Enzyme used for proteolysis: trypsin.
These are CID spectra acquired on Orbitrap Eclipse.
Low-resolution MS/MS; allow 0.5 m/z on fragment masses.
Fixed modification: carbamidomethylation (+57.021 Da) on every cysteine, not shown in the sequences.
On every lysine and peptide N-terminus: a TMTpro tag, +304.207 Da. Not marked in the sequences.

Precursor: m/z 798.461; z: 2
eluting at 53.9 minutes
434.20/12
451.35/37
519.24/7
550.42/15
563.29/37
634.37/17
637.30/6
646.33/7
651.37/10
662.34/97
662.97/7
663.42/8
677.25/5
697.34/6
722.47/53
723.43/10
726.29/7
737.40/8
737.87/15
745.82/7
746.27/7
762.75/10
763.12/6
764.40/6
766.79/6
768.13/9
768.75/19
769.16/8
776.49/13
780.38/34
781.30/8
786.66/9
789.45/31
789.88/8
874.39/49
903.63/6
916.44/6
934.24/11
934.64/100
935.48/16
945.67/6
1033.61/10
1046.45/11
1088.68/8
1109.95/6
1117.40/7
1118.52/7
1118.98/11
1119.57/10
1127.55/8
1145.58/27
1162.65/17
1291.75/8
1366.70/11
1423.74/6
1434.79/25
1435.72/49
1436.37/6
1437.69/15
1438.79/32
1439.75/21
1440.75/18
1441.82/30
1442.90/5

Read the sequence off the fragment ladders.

Charge 2+ and m/z 798.461 put the neutral mass of the precursor at 1594.907 Da.

The y series is read from the C-terminus and starts from water plus a proton (19.018):
y1 451.35: +432.33 = K(+304.21)
y2 550.42: +99.07 = V
y3 651.37: +100.95 = T
y4 722.47: +71.10 = A
y6 934.64: +212.17 = possibly D + P, or L/I + V
y7 1033.61: +98.97 = V
y8 1162.65: +129.04 = E
Subtracting the last y ion from MH+: 433.26 = E with the terminal +304.21

Reading the b ions from the N-terminus, with a proton (1.007) as the start:
b1 434.20: +433.19 = E with the terminal +304.21
b2 563.29: +129.09 = E
b3 662.34: +99.05 = V
b5 874.39: +212.05 = possibly D + P, or L/I + V
b6 945.67: +71.28 = A
b7 1046.45: +100.78 = T
b8 1145.58: +99.13 = V
Delta (MH+ - H2O - last b): 432.32 = K(+304.21)

These steps get as far as EEV[gap 212.05]ATVK, leaving the gaps open.

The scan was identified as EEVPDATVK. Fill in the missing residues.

Gap 212.05 -> PD (212.080)
Whole peptide: calculated 1594.906 Da, measured 1594.907.

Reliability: 99%
Fragment ions: 434.20 -> b1, 451.35 -> y1, 550.42 -> y2, 563.29 -> b2, 634.37 -> a3 or y3-NH3, 651.37 -> y3, 662.34 -> b3, 722.47 -> y4, 723.43 -> y4 isotope, 789.45 -> precursor-H2O 2+, 874.39 -> b5, 916.44 -> y6-H2O, 934.64 -> y6, 935.48 -> y6 isotope, 945.67 -> b6, 1033.61 -> y7, 1046.45 -> b7, 1127.55 -> b8-H2O, 1145.58 -> b8, 1162.65 -> y8